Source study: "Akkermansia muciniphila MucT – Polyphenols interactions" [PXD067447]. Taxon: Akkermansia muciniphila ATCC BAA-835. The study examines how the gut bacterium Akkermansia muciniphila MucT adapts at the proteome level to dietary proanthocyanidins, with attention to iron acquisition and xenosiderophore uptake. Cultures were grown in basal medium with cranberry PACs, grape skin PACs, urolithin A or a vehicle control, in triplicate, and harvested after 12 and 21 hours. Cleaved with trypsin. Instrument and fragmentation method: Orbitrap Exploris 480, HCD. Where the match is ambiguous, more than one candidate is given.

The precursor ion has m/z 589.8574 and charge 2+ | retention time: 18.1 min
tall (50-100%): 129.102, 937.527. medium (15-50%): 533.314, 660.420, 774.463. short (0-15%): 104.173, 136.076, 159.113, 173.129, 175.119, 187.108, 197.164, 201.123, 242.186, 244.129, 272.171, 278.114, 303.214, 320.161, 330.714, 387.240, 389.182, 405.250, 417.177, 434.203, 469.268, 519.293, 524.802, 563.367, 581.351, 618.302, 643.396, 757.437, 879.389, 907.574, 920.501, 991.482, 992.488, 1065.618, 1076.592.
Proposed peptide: IKYNPFLKR
Confidence: firm
Elemental formula: C57H91N15O12
Theoretical neutral mass: 1177.6972 Da
Precursor mass error: +2.6 ppm
Matched intensity: 62%
Bond coverage: 7 of 8
From protein: Large ribosomal subunit protein bL33 (rpmG, B2ULP6)
Organism: Akkermansia muciniphila
Assignments: 136.076: immonium Y, 175.119: y1, 242.186: b2, 278.114: internal-YN, 303.214: y2, 330.714: y5^2+, 387.240: b3-H2O, 405.250: b3, 469.268: y7^2+, 519.293: b4, 524.802: y8-NH3^2+, 533.314: y8^2+, 563.367: y4, 643.396: y5-NH3, 660.420: y5, 757.437: y6-NH3, 774.463: y6, 920.501: y7-NH3, 937.527: y7, 1065.618: y8